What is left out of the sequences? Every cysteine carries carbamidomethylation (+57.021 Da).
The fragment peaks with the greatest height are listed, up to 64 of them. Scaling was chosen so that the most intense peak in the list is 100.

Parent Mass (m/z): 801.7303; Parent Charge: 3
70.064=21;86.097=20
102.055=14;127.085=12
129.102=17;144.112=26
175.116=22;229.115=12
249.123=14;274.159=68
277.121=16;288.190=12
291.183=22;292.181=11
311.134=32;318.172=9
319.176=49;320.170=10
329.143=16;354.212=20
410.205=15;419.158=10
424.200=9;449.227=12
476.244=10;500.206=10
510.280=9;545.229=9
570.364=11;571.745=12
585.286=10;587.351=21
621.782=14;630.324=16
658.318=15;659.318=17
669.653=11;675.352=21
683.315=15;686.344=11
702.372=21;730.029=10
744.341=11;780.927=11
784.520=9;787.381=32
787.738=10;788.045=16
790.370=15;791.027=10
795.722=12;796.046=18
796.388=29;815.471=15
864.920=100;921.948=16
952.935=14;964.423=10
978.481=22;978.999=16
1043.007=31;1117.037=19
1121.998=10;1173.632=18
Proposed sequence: K[+43.0058]FENIPDEEKDEALDEAVIR, probability 40%
Annotation: 175.116 -> y1, 587.351 -> y5, 702.372 -> y6, 815.471 -> y7, 864.920 -> y15++, 978.481 -> y17++, 1043.007 -> y18++, 319.176 -> b2, 675.352 -> b5, 545.229 -> b4-NH3, 658.318 -> b5-NH3, 964.423 -> b16-H2O++, 144.112 -> a1, 291.183 -> a2, 795.722 -> p-H2O+++, 796.046 -> p-NH3+++, 70.064 -> Imm-P, 86.097 -> Imm-L/I, 102.055 -> Imm-E, 796.388 -> p-NH3+++ isotope

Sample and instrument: The biological source of the sample is Haloferax mediterranei ATCC 33500. Conditions of this sample: strain: R-4 (ATCC 33500); material: membrane fraction (detergent micelles); genotype: wild type; treatment: anaerobic with 50 mM nitrate (denitrifying); time: 6 days anaerobic incubation; medium: 20% salt water with 0.5% yeast extract; extract: Triton X-100 solubilised membrane proteins; method: reversed-phase peptide LC, positive ESI QTOF, Auto MS/MS. Digest: trypsin. Spectra were acquired by CID fragmentation.